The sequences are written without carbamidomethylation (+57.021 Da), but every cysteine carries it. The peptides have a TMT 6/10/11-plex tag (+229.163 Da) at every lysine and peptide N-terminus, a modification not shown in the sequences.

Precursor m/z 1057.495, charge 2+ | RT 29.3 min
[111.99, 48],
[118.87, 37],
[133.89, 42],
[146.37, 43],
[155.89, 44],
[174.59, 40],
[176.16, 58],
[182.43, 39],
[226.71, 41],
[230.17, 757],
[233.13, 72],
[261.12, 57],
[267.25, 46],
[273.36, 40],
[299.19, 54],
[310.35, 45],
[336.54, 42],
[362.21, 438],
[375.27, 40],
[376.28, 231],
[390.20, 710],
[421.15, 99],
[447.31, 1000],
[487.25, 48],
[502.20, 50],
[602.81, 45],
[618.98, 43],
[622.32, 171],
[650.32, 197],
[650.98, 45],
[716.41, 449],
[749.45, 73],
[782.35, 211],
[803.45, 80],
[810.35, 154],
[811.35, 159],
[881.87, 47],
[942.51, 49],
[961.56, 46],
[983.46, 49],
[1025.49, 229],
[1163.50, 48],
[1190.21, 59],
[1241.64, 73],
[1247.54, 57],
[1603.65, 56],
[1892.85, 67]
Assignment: CPYCPM(ox)EQSPGDAK - 99%
Molecular formula: C83[13C]8H142N20[15N]2O29S3
Monoisotopic mass: 2112.9684 Da
Share of listed intensity explained: 79%
Backbone bonds with an ion: 8 of 13
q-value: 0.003
Protein: E3 ubiquitin-protein ligase RMND5A (Rmnd5a, Q80YQ8)
Species: Mus musculus
Interpreted peaks: 376.28 y1, 447.31 y2, 716.41 y5, 803.45 y6, 390.20 b1, 487.25 b2, 650.32 b3, 810.35 b4, 1247.54 b8-64, 362.21 a1, 622.32 a3, 782.35 a4, 1025.49 parent-64^2+, 233.13 internal PY-28, 261.12 internal PY, 421.15 internal PYC, 502.20 internal PM(ox)EQ, 230.17 cleaved tag, 811.35 b4 isotope

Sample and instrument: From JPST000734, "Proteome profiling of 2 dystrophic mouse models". Species sampled: Mus musculus. Sample conditions: strain: C57BL/6 background; material: tibialis anterior muscle; health: mixed: healthy and Duchenne muscular dystrophy models; multiplexed genotypes: wild type, mdx, mdx52 (3 mice each); fraction: IEF fraction 41. For digestion, trypsin was used. MS/MS on Q Exactive, fragmentation by HCD.